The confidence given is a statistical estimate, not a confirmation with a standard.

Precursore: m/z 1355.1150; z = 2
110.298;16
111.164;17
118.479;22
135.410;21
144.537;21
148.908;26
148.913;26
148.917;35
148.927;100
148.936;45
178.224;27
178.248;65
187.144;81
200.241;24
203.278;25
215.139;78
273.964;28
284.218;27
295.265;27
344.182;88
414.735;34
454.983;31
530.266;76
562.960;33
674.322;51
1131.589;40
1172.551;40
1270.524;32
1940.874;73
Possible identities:
* TIEVPDDPFGGFFDFFGFGSPGGGSR | 0.60
* something unlisted | 0.40
Measured neutral mass: 2708.215 Da
Marked peaks: a2 at 187.144, b2 at 215.139, b3 at 344.182, y6 at 530.266, y8 at 674.322, y12 at 1172.551

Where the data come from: In terms of species, the sample is from Prevotella intermedia ATCC 25611 = DSM 20706. Experimental condition: strain: ATCC 25611. Enzymatic digestion was performed using trypsin. MS/MS acquired on Orbitrap Fusion Lumos.